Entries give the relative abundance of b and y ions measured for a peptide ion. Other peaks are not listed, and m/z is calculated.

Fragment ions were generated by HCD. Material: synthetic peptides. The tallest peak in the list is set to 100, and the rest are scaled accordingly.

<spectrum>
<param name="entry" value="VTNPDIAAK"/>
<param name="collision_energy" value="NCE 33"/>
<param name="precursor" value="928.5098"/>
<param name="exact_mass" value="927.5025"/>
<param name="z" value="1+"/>
<MZ>147.113 201.123 218.150 289.187 315.166 402.271 412.219 517.298 527.246 614.351 640.330 711.367 728.394 782.404 829.441</MZ>
<rel_int>9 5 15 32 22 41 10 4 42 100 20 17 20 5 11</rel_int>
<ann>"y1" "b2" "y2" "y3" "b3" "y4" "b4" "y5" "b5" "y6" "b6" "b7" "y7" "b8" "y8"</ann>
</spectrum>

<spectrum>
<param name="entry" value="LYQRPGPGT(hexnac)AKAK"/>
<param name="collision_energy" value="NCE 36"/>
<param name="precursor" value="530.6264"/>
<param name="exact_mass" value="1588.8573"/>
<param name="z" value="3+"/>
<MZ>147.113 218.150 277.155 346.245 358.198 405.213 417.282 435.235 438.245 561.314 593.333 657.362 658.367 715.389 738.894 869.463</MZ>
<rel_int>37 100 26 31 2 9 16 3 2 78 5 15 6 16 9 12</rel_int>
<ann>"y1" "y2" "b2" "y3" "b6^2" "b3" "y4" "b8^2" "y7^2" "b4" "y10^2" "y11^2" "b5" "b6" "y12^2" "b8"</ann>
</spectrum>

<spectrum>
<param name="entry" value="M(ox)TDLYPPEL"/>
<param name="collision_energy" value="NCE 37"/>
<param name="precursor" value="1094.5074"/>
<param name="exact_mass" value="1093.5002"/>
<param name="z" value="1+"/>
<MZ>132.102 249.090 261.145 358.197 364.117 455.250 477.201</MZ>
<rel_int>2 36 5 75 39 100 4</rel_int>
<ann>"y1" "b2" "y2" "y3" "b3" "y4" "b4"</ann>
</spectrum>

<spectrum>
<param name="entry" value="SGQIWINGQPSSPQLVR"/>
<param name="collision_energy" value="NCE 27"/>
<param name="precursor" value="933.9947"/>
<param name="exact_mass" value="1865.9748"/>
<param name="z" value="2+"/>
<MZ>175.119 273.119 274.187 386.203 387.271 572.283 612.383 685.367 699.415 741.397 786.447 799.410 856.431 883.500 984.490 1011.558 1068.580 1182.623 1295.707 1481.786</MZ>
<rel_int>7 26 2 16 2 23 16 16 6 8 2 4 6 100 9 10 29 65 34 27</rel_int>
<ann>"y1" "b3" "y2" "b4" "y3" "b5" "y5" "b6" "y6" "y13^2" "y7" "b7" "b8" "y8" "b9" "y9" "y10" "y11" "y12" "y13"</ann>
</spectrum>

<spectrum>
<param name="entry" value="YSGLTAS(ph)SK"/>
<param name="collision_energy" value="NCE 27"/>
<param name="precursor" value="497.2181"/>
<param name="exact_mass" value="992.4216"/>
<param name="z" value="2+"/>
<MZ>147.113 234.145 251.103 308.124 401.143 421.208 472.180 573.228 686.312 743.333 830.366</MZ>
<rel_int>13 9 84 23 9 11 9 42 10 100 75</rel_int>
<ann>"y1" "y2" "b2" "b3" "y3" "b4" "y4" "y5" "y6" "y7" "y8"</ann>
</spectrum>

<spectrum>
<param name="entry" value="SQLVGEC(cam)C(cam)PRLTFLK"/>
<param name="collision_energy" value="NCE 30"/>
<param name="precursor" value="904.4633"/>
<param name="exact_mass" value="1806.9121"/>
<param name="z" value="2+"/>
<MZ>147.113 216.098 260.197 329.182 407.265 428.250 508.313 597.810 690.842 740.376 796.918 874.551 1034.582 1194.612 1323.655 1380.676 1401.661 1479.745 1548.730 1592.829 1661.814</MZ>
<rel_int>12 100 15 85 7 10 5 2 17 24 27 17 7 17 7 68 2 24 5 10 2</rel_int>
<ann>"y1" "b2" "y2" "b3" "y3" "b4" "y4" "y9^2" "y11^2" "y12^2" "y13^2" "y7" "y8" "y9" "y10" "y11" "b12" "y12" "b13" "y13" "b14"</ann>
</spectrum>